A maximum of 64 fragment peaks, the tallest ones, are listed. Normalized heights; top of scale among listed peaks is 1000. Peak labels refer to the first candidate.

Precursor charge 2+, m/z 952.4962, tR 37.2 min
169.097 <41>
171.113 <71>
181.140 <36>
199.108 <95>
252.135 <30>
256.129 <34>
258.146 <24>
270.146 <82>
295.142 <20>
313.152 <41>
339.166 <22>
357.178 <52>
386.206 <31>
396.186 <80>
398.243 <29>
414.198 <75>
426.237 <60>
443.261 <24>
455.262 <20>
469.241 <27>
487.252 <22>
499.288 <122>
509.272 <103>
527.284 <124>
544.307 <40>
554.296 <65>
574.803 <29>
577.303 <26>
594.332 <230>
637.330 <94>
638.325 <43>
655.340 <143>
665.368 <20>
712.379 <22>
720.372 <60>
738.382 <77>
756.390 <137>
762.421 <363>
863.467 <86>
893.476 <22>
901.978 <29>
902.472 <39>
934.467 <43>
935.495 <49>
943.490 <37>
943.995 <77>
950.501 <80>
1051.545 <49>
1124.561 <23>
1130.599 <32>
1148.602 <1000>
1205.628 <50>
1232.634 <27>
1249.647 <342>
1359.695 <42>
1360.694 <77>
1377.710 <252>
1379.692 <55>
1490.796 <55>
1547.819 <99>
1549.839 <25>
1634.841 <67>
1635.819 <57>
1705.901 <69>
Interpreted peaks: y1 +R(+6) at 181.140 | y6 at 594.332 | y7 +A at 665.368 | y8 +P at 762.421 | y9 +T at 863.467 | y10 +S at 950.501 | y11 +T at 1051.545 | y12 +P at 1148.602 | y12(2+) at 574.803 | y13 +T at 1249.647 | y14 +Q at 1377.710 | y15 +L at 1490.796 | y16 +G at 1547.819 | y17 +S at 1634.841 | y18 +A at 1705.901 | y19(2+) +P at 901.978 | b2 +TP at 199.108 | b3 +A at 270.146 | b4 +S at 357.178 | b5 +G at 414.198 | b6 +L at 527.284 | b7 +Q at 655.340 | b8 +T at 756.390 | y6-17 at 577.303 | y12-18 at 1130.599 | y13-17 at 1232.634 | y14-18 at 1359.695 | y14-17 at 1360.694 | b3-18 at 252.135 | b4-18 at 339.166 | b5-18 at 396.186 | b6-18 at 509.272 | b7-18 at 637.330 | b8-18 at 738.382 | b12-18 at 1124.561 | a2 at 171.113 | a5 at 386.206 | a6 at 499.288 | precursor-18(2+) at 943.490 | internal-PA at 169.097 | internal-PAS at 256.129 | internal-SGL at 258.146 | internal-PASG at 313.152 | internal-PASGL at 426.237 | internal-PASGLQ at 554.296 | y19(2+) iso1 at 902.472 | precursor-18(2+) iso1 at 943.995
Likeliest peptide: TPASGLQTPTSTPAPGSATR(+6)
Reliability: confident
Modified residues: a heavy SILAC label on R20 | Formula: C73[13C]6H132N24O30 | Calculated monoisotopic mass: 1902.9742 Da | Precursor error: +1.9 ppm | Backbone bonds with an ion: 15 of 19 | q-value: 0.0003 | Protein: Splicing factor ESS-2 homolog (ESS2, Q96DF8) | Residues: 430-449 | Taxon: Homo sapiens | Precursor neutral mass: 1902.978 Da | Residues the ladder does not order: P15-T19

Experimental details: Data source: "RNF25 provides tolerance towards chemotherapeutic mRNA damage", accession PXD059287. Organism(s): Homo sapiens. Experimental condition: strain: HAP1; material: cells; dose: 5 µM; time: 4 hours; extract: diGly (ubiquitin remnant) peptide enrichment. enzyme=trypsin. Spectra were acquired by HCD fragmentation; the instrument was Q Exactive Plus.